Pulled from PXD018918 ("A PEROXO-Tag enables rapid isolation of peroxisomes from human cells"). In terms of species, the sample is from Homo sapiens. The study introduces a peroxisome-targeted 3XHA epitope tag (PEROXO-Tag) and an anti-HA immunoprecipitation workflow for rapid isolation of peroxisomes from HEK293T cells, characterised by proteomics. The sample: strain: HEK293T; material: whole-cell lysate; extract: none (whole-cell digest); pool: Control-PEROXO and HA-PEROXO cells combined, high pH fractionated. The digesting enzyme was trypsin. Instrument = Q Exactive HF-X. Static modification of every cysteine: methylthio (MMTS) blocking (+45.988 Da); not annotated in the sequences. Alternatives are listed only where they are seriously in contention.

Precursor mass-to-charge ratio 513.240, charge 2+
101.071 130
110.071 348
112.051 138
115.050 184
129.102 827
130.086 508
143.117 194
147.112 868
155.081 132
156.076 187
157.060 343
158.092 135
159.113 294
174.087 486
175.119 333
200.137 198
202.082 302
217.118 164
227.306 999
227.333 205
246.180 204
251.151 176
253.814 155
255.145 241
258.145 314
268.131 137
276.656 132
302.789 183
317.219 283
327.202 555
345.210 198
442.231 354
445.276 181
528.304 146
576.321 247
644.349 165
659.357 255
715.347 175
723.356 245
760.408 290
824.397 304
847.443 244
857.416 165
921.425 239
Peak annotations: y1 +K at 147.11, y2 +V at 246.18, y3 +A at 317.22, y4 +Q at 445.28, y5 +M at 576.32, y6 +M(+15.99) at 723.36, y7 +T at 824.40, b2 +NS at 202.08, y1-H2O at 129.10, y1-NH3 at 130.09, y6-CH4SO at 659.36, a2 at 174.09, imm(Q) at 101.07
Putative IDs:
1. NSTM(+15.99)MQAVK (prob. 0.90)
2. NSTMM(+15.99)QAVK (prob. 0.05)
Too few site-determining ions to place the modification firmly.
Modified residues: oxidation on M4
Elemental formula: C40H72N12O15S2
Theoretical neutral mass: 1024.4682 Da
Matched intensity: 39%
Cleavages seen: 7 of 8
From protein: mRNA-decapping enzyme 1A (DCP1A, Q9NPI6)
Residues: 338-346
Order taken from the database: N1-S2